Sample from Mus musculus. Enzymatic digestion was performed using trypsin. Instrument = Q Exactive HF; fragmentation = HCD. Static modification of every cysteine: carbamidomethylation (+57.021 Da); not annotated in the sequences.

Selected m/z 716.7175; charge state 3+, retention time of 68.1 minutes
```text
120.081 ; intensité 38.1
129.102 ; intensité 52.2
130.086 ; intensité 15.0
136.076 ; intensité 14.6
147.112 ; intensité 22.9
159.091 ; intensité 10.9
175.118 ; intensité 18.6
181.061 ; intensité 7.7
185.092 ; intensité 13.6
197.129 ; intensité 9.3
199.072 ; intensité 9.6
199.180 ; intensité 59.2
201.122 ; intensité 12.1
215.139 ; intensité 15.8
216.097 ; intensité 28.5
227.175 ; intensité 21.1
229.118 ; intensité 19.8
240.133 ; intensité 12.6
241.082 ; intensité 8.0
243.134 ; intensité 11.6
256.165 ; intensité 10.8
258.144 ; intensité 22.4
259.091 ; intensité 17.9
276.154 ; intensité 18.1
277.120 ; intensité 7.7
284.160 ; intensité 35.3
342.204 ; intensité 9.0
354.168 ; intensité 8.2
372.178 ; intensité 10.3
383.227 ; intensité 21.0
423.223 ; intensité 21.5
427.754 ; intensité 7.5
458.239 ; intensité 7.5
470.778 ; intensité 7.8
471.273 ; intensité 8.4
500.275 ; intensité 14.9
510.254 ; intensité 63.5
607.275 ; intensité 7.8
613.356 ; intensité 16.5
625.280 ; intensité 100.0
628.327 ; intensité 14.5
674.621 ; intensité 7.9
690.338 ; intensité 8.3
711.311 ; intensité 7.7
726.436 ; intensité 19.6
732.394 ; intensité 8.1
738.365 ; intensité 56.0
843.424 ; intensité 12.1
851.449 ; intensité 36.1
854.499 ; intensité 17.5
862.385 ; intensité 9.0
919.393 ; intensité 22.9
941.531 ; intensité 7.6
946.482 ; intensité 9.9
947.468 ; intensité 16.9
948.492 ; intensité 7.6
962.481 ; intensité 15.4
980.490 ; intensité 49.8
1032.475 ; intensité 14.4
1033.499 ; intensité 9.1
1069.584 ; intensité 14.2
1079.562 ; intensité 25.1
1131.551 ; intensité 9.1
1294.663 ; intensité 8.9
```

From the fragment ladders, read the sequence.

Precursor m/z 716.7175, charge 3+, neutral mass 2147.131 Da.

y-ion ladder, read starting at the C-terminus, from H2O plus a proton (19.018):
y1 147.112: +128.094 = K
y2 276.154: +129.042 = E
y3 423.223: +147.069 = F
y4 510.254: +87.031 = S
y5 625.280: +115.026 = perhaps D
y6 738.365: +113.085 = L/I
y7 851.449: +113.084 = L/I
y8 980.490: +129.041 = E
y9 1079.562: +99.072 = V
y11 1294.663: +215.101 = possibly N + T, or Q + S
Last y -> MH+ (whole peptide): 853.47 = an unresolved gap

Start at 1.007 (a proton) and follow the b series from the N-terminus:
b2 227.175: +226.168 = perhaps L/I + L/I
b? 613.356: +386.181 = an unresolved gap
b? 726.436: +113.080 = L/I
b? 854.499: +128.063 = Q
b? 941.531: +87.032 = S
b? 1069.584: +128.053 = Q

Result: [226.168][386.181]LQSQVELL[115.026]SFEK, incomplete where a mass is shown. L stands for leucine or isoleucine, which have the same mass.

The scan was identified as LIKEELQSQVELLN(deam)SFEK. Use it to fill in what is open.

- LI: calculated 226.168, observed 226.168
- KEE: calculated 386.180, observed 386.181
- N(deam): calculated 115.027, observed 115.026
Total: 2147.136 Da calculated, 2147.131 Da from the precursor.

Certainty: high
What each peak is: 147.112 -> y1 | 276.154 -> y2 | 423.223 -> y3 | 510.254 -> y4 | 625.280 -> y5 | 738.365 -> y6 | 851.449 -> y7 | 980.490 -> y8 | 1079.562 -> y9 | 1294.663 -> y11 | 227.175 -> b2 | 613.356 -> b5 | 726.436 -> b6 | 854.499 -> b7 | 427.754 -> b7^2 | 941.531 -> b8 | 471.273 -> b8^2 | 1069.584 -> b9 | 129.102 -> y1-H2O | 130.086 -> y1-NH3 | 258.144 -> y2-H2O | 607.275 -> y5-H2O | 962.481 -> y8-H2O | 199.180 -> a2 | 201.122 -> int(VE-CO) | 215.139 -> int(EL-CO) | 216.097 -> int(QS) | 229.118 -> int(VE) | 241.082 -> int(EE-H2O) | 243.134 -> int(EL) | 259.091 -> int(EE) | 277.120 -> int(FE) | 342.204 -> int(VEL) | 354.168 -> int(EEL-H2O) | 372.178 -> int(EEL) | 120.081 -> Imm-F